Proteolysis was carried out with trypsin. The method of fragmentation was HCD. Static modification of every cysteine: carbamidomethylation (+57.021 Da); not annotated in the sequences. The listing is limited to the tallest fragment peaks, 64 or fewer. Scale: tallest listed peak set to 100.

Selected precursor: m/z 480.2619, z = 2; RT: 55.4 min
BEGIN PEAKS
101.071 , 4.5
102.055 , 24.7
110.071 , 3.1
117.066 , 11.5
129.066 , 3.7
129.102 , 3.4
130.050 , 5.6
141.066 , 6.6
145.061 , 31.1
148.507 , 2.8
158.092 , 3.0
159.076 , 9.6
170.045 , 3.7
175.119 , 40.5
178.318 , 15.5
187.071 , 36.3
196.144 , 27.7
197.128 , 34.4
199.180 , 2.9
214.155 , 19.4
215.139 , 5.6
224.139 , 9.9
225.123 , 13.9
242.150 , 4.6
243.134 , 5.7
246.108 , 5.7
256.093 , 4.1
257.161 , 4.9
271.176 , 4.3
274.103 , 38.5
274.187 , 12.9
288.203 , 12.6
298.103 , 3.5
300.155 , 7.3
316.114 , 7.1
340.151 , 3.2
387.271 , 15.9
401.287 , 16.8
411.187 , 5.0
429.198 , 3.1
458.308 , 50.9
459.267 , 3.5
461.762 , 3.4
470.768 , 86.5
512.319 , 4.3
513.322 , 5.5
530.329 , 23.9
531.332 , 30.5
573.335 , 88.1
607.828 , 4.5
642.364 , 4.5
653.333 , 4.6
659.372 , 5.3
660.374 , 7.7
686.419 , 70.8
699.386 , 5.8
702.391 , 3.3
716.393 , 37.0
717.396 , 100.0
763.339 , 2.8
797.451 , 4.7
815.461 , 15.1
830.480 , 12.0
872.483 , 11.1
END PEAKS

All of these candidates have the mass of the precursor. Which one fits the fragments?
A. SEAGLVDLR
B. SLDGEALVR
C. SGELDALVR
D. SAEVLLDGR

Option C.

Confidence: 98%
Assignments: y5 = 573.335 | y6 = 686.419 | y4 = 458.308 | y1 = 175.119 | b3 = 274.103 | b2 = 145.061 | imm. E = 102.055 | y3 = 387.271 | y7 = 815.461 | y2 = 274.187 | a2 = 117.066 | y8 = 872.483 | internal-GEL = 300.155 | a3 = 246.108 | y2-NH3 = 257.161 | y7-H2O = 797.451 | b3-H2O = 256.093 | internal-ELDA = 429.198 | y1-NH3 = 158.092
Likely also present: QLGEELLR [z=2] - b2 = 242.150 | y2 = 288.203 | y3 = 401.287 | y4 = 530.329 | y5 = 659.372 | y6 = 716.393